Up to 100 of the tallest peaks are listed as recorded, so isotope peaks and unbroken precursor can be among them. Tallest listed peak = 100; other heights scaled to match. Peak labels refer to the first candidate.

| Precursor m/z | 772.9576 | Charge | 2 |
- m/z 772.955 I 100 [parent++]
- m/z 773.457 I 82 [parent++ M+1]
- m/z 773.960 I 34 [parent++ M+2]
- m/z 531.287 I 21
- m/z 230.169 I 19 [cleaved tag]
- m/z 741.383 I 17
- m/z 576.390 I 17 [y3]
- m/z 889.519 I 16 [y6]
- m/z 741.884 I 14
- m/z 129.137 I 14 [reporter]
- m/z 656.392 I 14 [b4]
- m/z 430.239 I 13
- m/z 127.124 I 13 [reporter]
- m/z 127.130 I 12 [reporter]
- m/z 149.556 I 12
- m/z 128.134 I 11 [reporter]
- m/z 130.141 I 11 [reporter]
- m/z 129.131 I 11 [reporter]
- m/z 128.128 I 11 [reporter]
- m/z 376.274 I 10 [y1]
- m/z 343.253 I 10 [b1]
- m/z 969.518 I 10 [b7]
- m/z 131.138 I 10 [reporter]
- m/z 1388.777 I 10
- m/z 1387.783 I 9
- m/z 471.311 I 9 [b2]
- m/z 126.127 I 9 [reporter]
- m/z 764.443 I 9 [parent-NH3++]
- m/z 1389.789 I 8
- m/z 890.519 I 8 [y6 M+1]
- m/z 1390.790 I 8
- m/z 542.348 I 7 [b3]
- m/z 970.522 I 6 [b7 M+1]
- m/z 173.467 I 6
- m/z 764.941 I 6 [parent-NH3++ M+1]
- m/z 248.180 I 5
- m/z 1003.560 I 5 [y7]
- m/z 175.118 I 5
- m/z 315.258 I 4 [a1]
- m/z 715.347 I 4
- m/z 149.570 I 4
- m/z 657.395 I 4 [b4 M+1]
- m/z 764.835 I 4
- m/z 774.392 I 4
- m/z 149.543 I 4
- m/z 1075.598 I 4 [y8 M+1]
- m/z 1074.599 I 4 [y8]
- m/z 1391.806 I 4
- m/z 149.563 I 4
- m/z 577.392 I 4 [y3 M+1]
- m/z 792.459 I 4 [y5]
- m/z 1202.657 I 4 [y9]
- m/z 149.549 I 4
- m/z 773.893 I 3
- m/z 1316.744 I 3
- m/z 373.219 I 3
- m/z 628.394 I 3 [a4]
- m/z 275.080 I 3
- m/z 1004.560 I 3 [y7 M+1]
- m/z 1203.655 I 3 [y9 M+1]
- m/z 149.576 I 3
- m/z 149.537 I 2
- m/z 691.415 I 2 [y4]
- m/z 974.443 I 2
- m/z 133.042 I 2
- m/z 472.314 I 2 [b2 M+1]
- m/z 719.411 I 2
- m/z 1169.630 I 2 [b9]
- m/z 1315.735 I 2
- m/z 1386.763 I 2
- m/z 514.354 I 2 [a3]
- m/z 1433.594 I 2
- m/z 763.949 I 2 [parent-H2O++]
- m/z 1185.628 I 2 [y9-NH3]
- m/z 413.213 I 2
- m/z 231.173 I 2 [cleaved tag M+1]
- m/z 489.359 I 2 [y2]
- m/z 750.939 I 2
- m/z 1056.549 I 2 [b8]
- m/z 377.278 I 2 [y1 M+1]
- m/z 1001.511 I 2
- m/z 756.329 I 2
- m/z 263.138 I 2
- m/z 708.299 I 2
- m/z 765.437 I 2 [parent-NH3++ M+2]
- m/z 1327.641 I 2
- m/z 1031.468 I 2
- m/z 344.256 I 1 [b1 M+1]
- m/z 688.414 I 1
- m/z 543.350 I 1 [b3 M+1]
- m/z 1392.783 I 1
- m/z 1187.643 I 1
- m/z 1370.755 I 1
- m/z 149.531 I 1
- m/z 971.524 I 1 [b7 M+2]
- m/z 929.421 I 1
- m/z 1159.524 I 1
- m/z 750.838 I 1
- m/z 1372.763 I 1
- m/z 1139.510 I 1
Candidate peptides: {"(+229.16)-LQANPTDSLK(+229.16)": "99%"}
Mods: a TMT 6/10/11-plex tag on the N-terminus and a TMT 6/10/11-plex tag on K10
Formula: C62[13C]8H119N15[15N]2O21
Monoisotopic mass: 1543.8976 Da
Precursor mass error: +2.0 ppm
Matched intensity: 71%
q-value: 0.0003
Species: Chaetomium thermophilum

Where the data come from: This one is from Thermochaetoides thermophila. Sample details: strain: CGMCC 3.17990; material: mycelium; medium: CCM medium; time: 3 days growth; temperature: 30, 50 and 55 °C mixed in one TMT set; fraction: 8. Protease for the digest: trypsin. Recorded with HCD fragmentation (instrument: Q Exactive Plus).